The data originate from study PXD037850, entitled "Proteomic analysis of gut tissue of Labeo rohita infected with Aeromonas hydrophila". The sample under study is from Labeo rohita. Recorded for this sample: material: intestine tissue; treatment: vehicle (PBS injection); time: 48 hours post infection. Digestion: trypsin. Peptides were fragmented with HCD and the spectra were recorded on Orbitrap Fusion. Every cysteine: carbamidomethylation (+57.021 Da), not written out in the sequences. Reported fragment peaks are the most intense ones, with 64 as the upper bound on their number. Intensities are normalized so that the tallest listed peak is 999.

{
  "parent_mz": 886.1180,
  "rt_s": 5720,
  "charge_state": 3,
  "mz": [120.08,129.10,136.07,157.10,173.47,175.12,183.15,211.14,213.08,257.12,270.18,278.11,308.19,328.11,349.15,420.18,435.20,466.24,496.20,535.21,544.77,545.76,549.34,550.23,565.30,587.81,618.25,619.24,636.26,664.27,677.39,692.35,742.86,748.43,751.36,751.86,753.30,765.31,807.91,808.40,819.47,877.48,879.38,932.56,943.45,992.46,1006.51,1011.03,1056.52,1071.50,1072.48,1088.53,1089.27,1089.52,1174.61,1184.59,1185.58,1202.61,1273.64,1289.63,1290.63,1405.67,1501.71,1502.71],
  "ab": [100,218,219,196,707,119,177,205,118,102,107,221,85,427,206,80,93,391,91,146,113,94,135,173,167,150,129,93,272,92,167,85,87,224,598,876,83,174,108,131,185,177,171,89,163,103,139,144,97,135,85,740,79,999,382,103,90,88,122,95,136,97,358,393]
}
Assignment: YNAADTPPLLQQAALPLLTNDECK
Confidence: highly likely
Runners-up: YNAADTPPLLQQAALPLLTNDQCK via the M+1 peak (less likely)
Another sequence also explains some of the peaks.
Mods: only the fixed ones
Chemical formula: C116H186N30O39S
Theoretical neutral mass: 2655.3214 Da
Error: +4.0 ppm
Matched intensity: 32%
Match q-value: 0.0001
Protein match: Chymotrypsin (A0A076L2D0)
Organism: Labeo rohita
Residues the ladder does not order: Y1-N2, P7-L9, Q12-A13, L18-K24
Fragment assignments under the best match: 129.10 y1-H2O | 136.07 imm(Y) | 257.12 internal NAA | 278.11 b2 | 308.19 internal PPL | 349.15 b3 | 420.18 b4 | 535.21 b5 | 549.34 internal PPLLQ | 618.25 b6-H2O | 619.24 b6-NH3 | 636.26 b6 | 879.38 y7 | 943.45 b9 | 992.46 y8 | 1011.03 y18 2+ | 1056.52 b10 | 1071.50 y9-H2O | 1072.48 y9-NH3 | 1089.52 y9 | 1184.59 b11 | 1185.58 y10-NH3 | 1202.61 y10 | 1273.64 y11